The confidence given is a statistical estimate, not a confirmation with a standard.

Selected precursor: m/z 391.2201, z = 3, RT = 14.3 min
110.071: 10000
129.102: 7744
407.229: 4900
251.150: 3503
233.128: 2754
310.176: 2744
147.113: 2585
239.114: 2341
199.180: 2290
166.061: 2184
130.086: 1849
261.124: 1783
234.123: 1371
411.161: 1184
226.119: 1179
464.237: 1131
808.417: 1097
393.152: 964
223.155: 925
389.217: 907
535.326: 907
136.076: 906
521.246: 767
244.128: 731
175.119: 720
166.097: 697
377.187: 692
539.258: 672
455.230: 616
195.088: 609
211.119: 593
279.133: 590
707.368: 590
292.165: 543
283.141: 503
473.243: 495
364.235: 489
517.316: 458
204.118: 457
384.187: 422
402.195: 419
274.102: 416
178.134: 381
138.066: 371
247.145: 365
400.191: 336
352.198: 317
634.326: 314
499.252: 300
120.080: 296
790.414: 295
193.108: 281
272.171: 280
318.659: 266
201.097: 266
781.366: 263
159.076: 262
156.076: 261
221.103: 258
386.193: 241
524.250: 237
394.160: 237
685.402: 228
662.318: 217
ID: IIHTGDKPYK
P(correct): 0.99
Elemental formula: C54H86N14O15 | Monoisotopic mass: 1170.6397 Da | Mass error: -1.1 ppm | Explained intensity: 77% | Backbone bonds with an ion: 7 of 9 | Order not fixed by the main ion series: G5-D6
Peak annotations: 110.07: Imm-H, 129.10: y1-H2O, 130.09: y1-NH3, 136.08: Imm-Y, 147.11: y1, 159.08: TG internal, 199.18: a2, 204.12: y3++, 211.12: HT-CO internal, 221.10: HT-H2O internal, 223.16: IH-CO internal, 233.13: PY-CO internal, 239.11: HT internal, 244.13: DK internal, 251.15: IH internal, 261.12: PY internal, 274.10: TGD internal, 292.17: y2-H2O, 310.18: y2, 352.20: IHT internal, 364.24: b3, 389.22: y3-H2O, 402.20: TGDK internal, 407.23: y3, 411.16: HTGD internal, 464.24: y8-H2O++, 473.24: y8++, 517.32: y4-H2O, 535.33: y4, 707.37: y6, 790.41: y7-H2O, 808.42: y7

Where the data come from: Experimental condition: run type: standard. Method used for fragmentation: HCD. The peptides are synthetic standards.